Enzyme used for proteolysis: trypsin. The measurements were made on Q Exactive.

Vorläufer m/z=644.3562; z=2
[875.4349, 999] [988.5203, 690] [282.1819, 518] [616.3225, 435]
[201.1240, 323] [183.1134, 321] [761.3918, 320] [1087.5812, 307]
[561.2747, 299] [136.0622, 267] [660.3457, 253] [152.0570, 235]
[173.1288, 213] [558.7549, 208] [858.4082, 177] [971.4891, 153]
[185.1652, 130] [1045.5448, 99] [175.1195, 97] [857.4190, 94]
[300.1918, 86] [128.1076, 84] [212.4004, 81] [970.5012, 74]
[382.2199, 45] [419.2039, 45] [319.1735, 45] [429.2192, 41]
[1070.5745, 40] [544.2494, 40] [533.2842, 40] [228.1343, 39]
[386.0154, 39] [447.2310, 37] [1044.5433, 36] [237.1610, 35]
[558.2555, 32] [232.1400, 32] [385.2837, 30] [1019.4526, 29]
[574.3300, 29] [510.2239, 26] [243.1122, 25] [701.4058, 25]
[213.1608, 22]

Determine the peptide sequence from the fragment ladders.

Precursor record: m/z 644.3562 | charge 2+ | neutral mass 1286.698 Da.

y ladder, read from the C-terminal end, beginning with water plus a proton (19.018):
y1 175.1195: +156.1017 = R
y2 232.1400: +57.0205 = G
y3 319.1735: +87.0335 = S
y4 447.2310: +128.0575 = Q
y5 561.2747: +114.0437 = N
y6 660.3457: +99.0710 = V
y7 761.3918: +101.0461 = T
y8 875.4349: +114.0431 = N
y9 988.5203: +113.0854 = L/I
y10 1087.5812: +99.0609 = V
From the last y ion to the intact peptide (MH+): 200.12 = possibly L/I + S, or T + V

The b series is read from the N-terminus and starts from a proton (1.007):
b2 201.1240: +200.1167 = possibly L/I + S, or T + V
b3 300.1918: +99.0678 = V

These singly charged ions give only part of the sequence: [200.1167 Da]VLNTVNQSGR. I and L are not distinguished.

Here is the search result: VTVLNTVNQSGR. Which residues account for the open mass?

- VT: calculated 200.116, observed 200.1167
Calculated mass 1286.694 Da; observed 1286.698 Da.

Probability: 0.99
Labelled peaks: 173.1288 is a2; 175.1195 is y1; 183.1134 is b2-H2O; 185.1652 is internal VL-CO; 201.1240 is b2; 213.1608 is internal VL; 228.1343 is internal LN; 232.1400 is y2; 282.1819 is b3-H2O; 300.1918 is b3; 319.1735 is y3; 429.2192 is y4-H2O; 447.2310 is y4; 544.2494 is y5-NH3; 561.2747 is y5; 660.3457 is y6; 761.3918 is y7; 857.4190 is y8-H2O; 858.4082 is y8-NH3; 875.4349 is y8; 970.5012 is y9-H2O; 971.4891 is y9-NH3; 988.5203 is y9; 1087.5812 is y10